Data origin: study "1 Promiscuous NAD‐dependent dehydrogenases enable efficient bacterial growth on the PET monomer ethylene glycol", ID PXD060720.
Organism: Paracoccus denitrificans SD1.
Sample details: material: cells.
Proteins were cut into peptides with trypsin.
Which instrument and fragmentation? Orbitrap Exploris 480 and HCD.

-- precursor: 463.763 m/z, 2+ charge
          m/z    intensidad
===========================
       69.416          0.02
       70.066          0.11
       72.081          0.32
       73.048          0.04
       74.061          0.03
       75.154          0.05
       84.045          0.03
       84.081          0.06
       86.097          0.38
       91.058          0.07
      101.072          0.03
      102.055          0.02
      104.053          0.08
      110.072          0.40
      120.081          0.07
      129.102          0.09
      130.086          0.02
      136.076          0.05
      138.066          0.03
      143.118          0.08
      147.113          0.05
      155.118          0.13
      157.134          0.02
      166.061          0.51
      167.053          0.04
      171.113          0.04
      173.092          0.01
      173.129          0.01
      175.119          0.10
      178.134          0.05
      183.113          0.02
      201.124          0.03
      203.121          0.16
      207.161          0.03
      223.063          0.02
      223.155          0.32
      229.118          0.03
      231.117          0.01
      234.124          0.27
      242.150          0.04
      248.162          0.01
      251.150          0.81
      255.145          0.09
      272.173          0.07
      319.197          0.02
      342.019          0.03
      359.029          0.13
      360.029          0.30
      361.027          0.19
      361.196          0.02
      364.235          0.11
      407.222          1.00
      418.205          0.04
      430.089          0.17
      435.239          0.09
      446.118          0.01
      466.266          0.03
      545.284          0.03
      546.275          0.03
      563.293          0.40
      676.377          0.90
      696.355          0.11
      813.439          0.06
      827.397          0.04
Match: IHIQYPR - confident
Modified residues: none | Elemental formula: C43H67N13O10 | Calculated mass: 925.5134 Da | Cleavages seen: 6 of 6 | Protein: Protein translocase subunit SecY (secY, A1B048) | Protein positions: 244-250 | Taxon: Paracoccus denitrificans
Ion assignments: immonium P at 70.066, immonium Q-17 at 84.045, immonium L/I at 86.097, immonium Q at 101.072, immonium H at 110.072, immonium Y at 136.076, y(1) at 175.119, a(2) at 223.155, IQ internal at 242.150, b(2) at 251.150, y(2)-17 at 255.145, y(2) at 272.173, b(3) at 364.235, y(6)^2 at 407.222, y(3)-17 at 418.205, y(3) at 435.239, y(4)-18 at 545.284, y(4) at 563.293, y(5) at 676.377, y(6) at 813.439